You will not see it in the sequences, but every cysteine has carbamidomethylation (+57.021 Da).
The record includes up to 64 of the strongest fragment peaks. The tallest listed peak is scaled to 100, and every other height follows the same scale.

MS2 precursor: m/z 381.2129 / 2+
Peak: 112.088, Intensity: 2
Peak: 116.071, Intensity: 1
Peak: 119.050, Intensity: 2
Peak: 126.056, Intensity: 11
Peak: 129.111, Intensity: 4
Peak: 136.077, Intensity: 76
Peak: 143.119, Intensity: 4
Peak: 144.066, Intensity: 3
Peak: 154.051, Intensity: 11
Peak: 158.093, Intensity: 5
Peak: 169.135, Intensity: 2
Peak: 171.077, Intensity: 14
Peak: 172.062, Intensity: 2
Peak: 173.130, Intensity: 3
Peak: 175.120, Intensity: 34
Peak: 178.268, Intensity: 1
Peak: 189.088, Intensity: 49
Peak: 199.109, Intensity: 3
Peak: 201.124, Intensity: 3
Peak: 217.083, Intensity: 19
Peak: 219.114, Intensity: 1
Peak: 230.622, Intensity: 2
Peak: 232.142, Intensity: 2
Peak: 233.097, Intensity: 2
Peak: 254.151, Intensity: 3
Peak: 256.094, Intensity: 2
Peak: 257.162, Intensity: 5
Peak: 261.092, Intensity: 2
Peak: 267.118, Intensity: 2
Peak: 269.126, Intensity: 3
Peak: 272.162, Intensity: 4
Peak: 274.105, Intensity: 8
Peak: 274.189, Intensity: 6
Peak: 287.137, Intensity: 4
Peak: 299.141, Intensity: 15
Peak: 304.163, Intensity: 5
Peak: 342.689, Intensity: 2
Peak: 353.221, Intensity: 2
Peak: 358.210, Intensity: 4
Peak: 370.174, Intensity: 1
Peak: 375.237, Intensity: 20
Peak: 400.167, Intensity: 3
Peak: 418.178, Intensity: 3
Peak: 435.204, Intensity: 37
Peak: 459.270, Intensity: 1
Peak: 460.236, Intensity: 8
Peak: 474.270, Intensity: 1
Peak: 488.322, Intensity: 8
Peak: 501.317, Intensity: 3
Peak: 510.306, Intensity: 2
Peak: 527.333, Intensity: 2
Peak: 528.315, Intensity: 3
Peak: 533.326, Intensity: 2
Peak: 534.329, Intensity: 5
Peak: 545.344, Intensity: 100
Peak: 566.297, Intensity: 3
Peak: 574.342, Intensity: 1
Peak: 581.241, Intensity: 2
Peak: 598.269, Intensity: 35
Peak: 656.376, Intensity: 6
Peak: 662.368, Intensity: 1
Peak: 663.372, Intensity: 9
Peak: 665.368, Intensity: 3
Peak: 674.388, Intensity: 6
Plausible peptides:
* SEGLTVR (prob. 99%)
Mods: none
Molecular formula: C31H56N10O12
Monoisotopic mass: 760.4079 Da
Precursor error: +4.4 ppm
Explained intensity: 50%
Backbone bonds with an ion: 6 of 6
From protein: Leucine--tRNA ligase (leuS, Q2K2S7)
Location: 228-234
Taxon: Rhizobium etli
Precursor neutral mass: 760.411 Da
Order not shown by the fragments: none
Interpreted peaks: y1 175.120 | y2 274.189 | y3 375.237 | y4 488.322 | y5 545.344 | y6 674.388 | b2 217.083 | b3 274.105 | y1-NH3 158.093 | y2-NH3 257.162 | y3-NH3 358.210 | y5-H2O 527.333 | y5-NH3 528.315 | y6-H2O 656.376 | b3-H2O 256.094 | a2 189.088 | internal TV-CO 173.130 | internal TV 201.124 | internal GLT-H2O 254.151 | internal GLT 272.162 | imm(R-NH3) 112.088

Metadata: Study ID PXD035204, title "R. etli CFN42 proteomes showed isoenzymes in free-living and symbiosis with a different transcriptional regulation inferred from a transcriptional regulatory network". Sample source (organism): Rhizobium etli CFN 42. Cells lysed in urea/CHAPS, reduced, alkylated with IAA, ethanol-precipitated, lysines chemically acetylated, trypsin-digested, SDC removed; nano-LC-MS/MS on Orbitrap, MaxQuant label-free identification. Sample details: strain: CFN42; material: bacteroids from root nodules; setting: symbiosis with Phaseolus vulgaris; time: 18 days post-inoculation. The digest was prepared with trypsin. The spectra come from LTQ, and fragmentation was by HCD.